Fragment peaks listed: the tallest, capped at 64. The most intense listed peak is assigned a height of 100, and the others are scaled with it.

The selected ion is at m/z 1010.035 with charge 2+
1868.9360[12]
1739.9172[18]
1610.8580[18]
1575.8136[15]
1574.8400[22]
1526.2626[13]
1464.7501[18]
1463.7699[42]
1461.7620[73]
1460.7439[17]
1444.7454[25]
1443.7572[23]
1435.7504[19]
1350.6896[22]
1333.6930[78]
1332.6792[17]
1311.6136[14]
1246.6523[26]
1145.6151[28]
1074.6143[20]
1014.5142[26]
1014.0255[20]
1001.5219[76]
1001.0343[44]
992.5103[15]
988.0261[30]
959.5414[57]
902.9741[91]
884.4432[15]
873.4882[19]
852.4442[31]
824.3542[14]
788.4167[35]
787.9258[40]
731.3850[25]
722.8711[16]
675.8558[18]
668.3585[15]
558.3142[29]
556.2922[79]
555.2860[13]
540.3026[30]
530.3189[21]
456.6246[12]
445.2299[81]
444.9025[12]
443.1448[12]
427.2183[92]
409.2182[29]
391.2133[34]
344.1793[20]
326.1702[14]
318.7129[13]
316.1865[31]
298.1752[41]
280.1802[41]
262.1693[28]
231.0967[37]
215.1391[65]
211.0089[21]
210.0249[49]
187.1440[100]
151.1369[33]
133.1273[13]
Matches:
1) TLTEIQSTADR[Label:13C(6)]QIFEEK[Label:2H(4)] | 99%
Formula: C80[13C]6H137[2H]4N23O32; Theoretical neutral mass: 2018.0565 Da; Matched intensity: 80%; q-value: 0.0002; Measured neutral mass: 2018.055 Da; Order not shown by the fragments: T1-L2, A9-D10, R11-Q12
Labelled peaks:
1868.9360[12] [b16]
1739.9172[18] [b15]
1610.8580[18] [b14]
1575.8136[15] [unassigned]
1574.8400[22] [y13]
1526.2626[13] [unassigned]
1464.7501[18] [unassigned]
1463.7699[42] [b13]
1461.7620[73] [y12]
1460.7439[17] [unassigned]
1444.7454[25] [y12-NH3]
1443.7572[23] [y12-H2O]
1435.7504[19] [unassigned]
1350.6896[22] [b12]
1333.6930[78] [y11]
1332.6792[17] [b12-H2O]
1311.6136[14] [unassigned]
1246.6523[26] [y10]
1145.6151[28] [y9]
1074.6143[20] [unassigned]
1014.5142[26] [unassigned]
1014.0255[20] [unassigned]
1001.5219[76] [precursor-NH3 2+]
1001.0343[44] [precursor-H2O 2+]
992.5103[15] [unassigned]
988.0261[30] [unassigned]
959.5414[57] [y7]
902.9741[91] [y15 2+]
884.4432[15] [unassigned]
873.4882[19] [unassigned]
852.4442[31] [y14 2+]
824.3542[14] [unassigned]
788.4167[35] [unassigned]
787.9258[40] [y13 2+]
731.3850[25] [y12 2+]
722.8711[16] [y12-NH3 2+]
675.8558[18] [b12 2+]
668.3585[15] [b6-H2O]
558.3142[29] [b5]
556.2922[79] [y4]
555.2860[13] [unassigned]
540.3026[30] [b5-H2O]
530.3189[21] [a5]
456.6246[12] [unassigned]
445.2299[81] [b4]
444.9025[12] [unassigned]
443.1448[12] [unassigned]
427.2183[92] [b4-H2O]
409.2182[29] [y3]
391.2133[34] [y3-H2O]
344.1793[20] [int LTE]
326.1702[14] [int LTE-H2O]
318.7129[13] [unassigned]
316.1865[31] [b3]
298.1752[41] [b3-H2O]
280.1802[41] [y2]
262.1693[28] [y2-H2O]
231.0967[37] [int TE]
215.1391[65] [b2]
211.0089[21] [unassigned]
210.0249[49] [unassigned]
187.1440[100] [a2]
151.1369[33] [y1]
133.1273[13] [y1-H2O]

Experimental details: The protease here was trypsin. Mass spectrometer Orbitrap Fusion, fragmentation HCD.